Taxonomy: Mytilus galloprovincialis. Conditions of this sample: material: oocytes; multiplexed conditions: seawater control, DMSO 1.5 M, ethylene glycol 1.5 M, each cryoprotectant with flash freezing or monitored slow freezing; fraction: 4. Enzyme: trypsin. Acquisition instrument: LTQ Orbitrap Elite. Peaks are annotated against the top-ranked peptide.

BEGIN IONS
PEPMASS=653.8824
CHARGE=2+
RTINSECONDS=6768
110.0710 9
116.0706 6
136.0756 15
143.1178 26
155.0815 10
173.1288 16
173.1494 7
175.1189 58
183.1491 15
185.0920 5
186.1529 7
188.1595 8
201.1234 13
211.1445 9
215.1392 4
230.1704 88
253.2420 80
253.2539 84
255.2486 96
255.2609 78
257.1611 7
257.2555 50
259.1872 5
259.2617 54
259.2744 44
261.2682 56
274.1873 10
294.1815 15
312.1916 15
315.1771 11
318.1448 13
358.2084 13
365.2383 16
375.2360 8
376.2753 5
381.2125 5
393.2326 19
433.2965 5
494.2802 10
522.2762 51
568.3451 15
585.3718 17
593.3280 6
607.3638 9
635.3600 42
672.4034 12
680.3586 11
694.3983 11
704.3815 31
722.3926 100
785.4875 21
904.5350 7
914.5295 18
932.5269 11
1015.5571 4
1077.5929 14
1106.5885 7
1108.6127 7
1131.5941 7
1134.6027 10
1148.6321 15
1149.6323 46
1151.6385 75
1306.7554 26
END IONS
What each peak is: y1 at 175.1189, y2 at 274.1873, y3 at 375.2360, y5 at 585.3718, y6 at 672.4034, y7 at 785.4875, y8 at 914.5295, b1 at 393.2326, b2 at 522.2762, b3 at 635.3600, b4 at 722.3926, b6 at 932.5269, y2-NH3 at 257.1611, y3-NH3 at 358.2084, y5-NH3 at 568.3451, b4-H2O at 704.3815, b7-H2O at 1015.5571, a1 at 365.2383, a2 at 494.2802, a3 at 607.3638, a4 at 694.3983, a6 at 904.5350, precursor at 1306.7554, int. PIT-H2O at 294.1815, int. PIT at 312.1916, Imm-Y at 136.0756, cleaved tag at 230.1704
Peptide: (+229.16)-YELSPITVR
Estimated probability: 99%
Modified residues: a TMT 6/10/11-plex tag on the N-terminus; Molecular formula: C57[13C]4H100N13[15N]O17; Error: +0.5 ppm; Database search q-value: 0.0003; Source protein: Endoplasmic reticulum-Golgi intermediate compartment protein 1 (MGAL_10B013827, A0A8B6EDP9); Residues whose order the peaks leave open: P5-I6